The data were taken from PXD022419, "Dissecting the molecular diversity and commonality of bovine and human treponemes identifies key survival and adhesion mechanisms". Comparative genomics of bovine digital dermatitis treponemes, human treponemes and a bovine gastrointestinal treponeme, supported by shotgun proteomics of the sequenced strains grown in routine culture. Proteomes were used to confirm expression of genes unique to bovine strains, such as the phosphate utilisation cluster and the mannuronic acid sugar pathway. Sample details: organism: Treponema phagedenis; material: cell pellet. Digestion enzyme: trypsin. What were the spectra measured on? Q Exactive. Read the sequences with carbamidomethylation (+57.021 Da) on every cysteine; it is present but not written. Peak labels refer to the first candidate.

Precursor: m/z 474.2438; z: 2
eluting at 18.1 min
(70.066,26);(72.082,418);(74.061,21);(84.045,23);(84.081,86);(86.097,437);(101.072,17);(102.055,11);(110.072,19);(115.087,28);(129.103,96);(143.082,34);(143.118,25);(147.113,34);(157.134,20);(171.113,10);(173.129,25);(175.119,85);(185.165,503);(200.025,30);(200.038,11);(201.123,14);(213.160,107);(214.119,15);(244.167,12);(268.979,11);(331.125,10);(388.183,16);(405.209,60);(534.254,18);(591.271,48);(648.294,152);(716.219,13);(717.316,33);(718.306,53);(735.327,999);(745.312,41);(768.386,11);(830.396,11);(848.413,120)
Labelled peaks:
175.119  y1+ +R
405.209  y3+ +TE
534.254  y4+ +E
591.271  y5+ +G
648.294  y6+ +G
735.327  y7+ +S
848.413  y8+ +L
213.160  b2+ +VL
388.183  y3-NH3+
717.316  y7-H2O+
718.306  y7-NH3+
830.396  y8-H2O+
185.165  a2+
173.129  int LS-CO
201.123  int LS
331.125  int SGGE
72.082  immonium V
74.061  immonium T
84.045  immonium E-H2O
86.097  immonium L/I
102.055  immonium E
Rank 1: VLSGGETER, 99%
Elemental formula: C38H66N12O16; Theoretical neutral mass: 946.4720 Da; Bonds covered: 7 of 8; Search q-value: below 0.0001; Protein: Oligopeptidase F (pepF, A0A0B7GXV6); Precursor neutral mass: 946.473 Da; Order not shown by the fragments: T7-E8